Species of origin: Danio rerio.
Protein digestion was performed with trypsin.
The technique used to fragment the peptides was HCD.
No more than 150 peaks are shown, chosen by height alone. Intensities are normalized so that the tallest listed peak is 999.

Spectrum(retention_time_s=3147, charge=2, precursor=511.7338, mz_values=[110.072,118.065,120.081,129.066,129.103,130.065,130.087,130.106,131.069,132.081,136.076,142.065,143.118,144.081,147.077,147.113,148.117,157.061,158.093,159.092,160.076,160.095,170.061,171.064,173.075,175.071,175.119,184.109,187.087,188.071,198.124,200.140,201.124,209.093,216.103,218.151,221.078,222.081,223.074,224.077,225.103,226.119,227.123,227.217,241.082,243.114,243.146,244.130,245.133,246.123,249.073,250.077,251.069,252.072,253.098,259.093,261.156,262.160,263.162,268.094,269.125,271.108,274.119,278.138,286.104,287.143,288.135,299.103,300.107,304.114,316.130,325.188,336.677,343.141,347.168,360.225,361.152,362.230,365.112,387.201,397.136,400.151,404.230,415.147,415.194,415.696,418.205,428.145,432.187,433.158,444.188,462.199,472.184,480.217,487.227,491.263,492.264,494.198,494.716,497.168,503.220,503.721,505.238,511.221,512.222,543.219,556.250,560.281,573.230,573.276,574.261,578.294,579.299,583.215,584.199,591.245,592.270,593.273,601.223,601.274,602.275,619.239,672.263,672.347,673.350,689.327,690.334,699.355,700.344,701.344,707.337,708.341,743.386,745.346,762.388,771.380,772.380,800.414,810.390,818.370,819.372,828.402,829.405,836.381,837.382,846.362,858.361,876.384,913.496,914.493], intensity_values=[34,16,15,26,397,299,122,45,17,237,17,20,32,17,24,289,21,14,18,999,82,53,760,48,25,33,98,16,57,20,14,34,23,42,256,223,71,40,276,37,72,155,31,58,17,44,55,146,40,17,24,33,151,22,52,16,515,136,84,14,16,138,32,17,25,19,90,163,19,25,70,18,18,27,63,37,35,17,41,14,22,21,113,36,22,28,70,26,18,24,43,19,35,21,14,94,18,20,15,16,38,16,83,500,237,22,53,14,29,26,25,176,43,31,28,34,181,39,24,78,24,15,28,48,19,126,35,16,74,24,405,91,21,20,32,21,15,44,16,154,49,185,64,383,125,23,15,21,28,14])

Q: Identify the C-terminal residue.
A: K, lysine.

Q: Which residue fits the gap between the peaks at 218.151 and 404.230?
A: The gap amounts to 186.079; the matching residue is tryptophan (W) at residue mass 186.079.

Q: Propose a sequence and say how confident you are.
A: WEESSWAK (prob. 99%)

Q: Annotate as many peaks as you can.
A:
y1: 147.113
y2: 218.151
y3: 404.230
y4: 491.263
y5: 578.294
y6: 707.337
y7: 836.381
b2: 316.130
b5: 619.239
y1-H2O: 129.103
y1-NH3: 130.087
y2-H2O: 200.140
y2-NH3: 201.124
y3-NH3: 387.201
y5-H2O: 560.281
y6-H2O: 689.327
y7-H2O: 818.370
b5-H2O: 601.223
a2: 288.135
a5: 591.245
precursor-NH3^2+: 503.220
internal-ESS-H2O: 286.104
internal-ESS: 304.114
internal-SSW-H2O: 343.141
internal-SSW: 361.152
internal-SSWA: 432.187
internal-EESS: 433.158
imm W: 159.092
y1-H2O 13C: 130.106
y1 13C: 148.117
imm W 13C: 160.095
y4 13C: 492.264
precursor-NH3^2+ 13C: 503.721
y5 13C: 579.299
y6-H2O 13C: 690.334
y6 13C: 708.341
y7-H2O 13C: 819.372
y7 13C: 837.382